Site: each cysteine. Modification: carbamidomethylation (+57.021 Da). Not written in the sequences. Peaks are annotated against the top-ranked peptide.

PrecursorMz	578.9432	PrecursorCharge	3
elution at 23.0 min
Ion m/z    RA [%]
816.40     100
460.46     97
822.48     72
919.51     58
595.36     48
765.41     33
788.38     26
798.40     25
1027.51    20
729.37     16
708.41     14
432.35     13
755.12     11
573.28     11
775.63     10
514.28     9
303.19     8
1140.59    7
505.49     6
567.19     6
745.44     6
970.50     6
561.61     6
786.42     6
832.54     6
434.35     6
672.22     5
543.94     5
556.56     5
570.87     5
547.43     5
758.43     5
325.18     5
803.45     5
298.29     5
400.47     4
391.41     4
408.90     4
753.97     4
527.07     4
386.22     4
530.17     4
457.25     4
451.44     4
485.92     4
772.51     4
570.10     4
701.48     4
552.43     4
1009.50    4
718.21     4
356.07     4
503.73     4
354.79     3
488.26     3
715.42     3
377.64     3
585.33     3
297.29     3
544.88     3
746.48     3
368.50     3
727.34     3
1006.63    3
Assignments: 303.19 (y2 +QR), 432.35 (y3 +E), 595.36 (y4 +Y), 708.41 (y5 +L), 765.41 (y6 +G), 822.48 (y7 +G), 919.51 (y8 +P), 460.46 (y8^2), 1006.63 (y9 +S), 775.63 (y14^2), 832.54 (y15^2 +N), 585.33 (b5), 729.37 (b7 +SG), 816.40 (b8 +S), 408.90 (b8^2), 970.50 (b10 +PG), 485.92 (b10^2), 1027.51 (b11 +G), 514.28 (b11^2), 1140.59 (b12 +L), 570.87 (b12^2), 798.40 (b8-H2O), 1009.50 (b11-H2O), 788.38 (a8), 573.28 (p-H2O^3)
First choice: ANDRQSGSPGGLYEQR, almost certain
Modifications: none
Theoretical neutral mass: 1733.8081 Da
Explained intensity: 78%
Cleavages seen: 11 of 15
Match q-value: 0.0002
Observed mass: 1733.808 Da
Residues the ladder does not order: D3-Q5, S6-G7, Q15-R16

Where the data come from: Conditions of this sample: run type: fraction series; organism: Candidatus Nanohaloarchaeum antarcticus with Halorubrum lacusprofundi (enrichment co-culture); material: cells (whole cell protein extract); extract: SDS-PAGE gel slice, in-gel trypsin digest; fraction: gel slice 52-95 kDa. The protein sample was treated with trypsin for digestion. Instrument for these spectra: Orbitrap Fusion Lumos. Fragment tolerance: 0.5 m/z.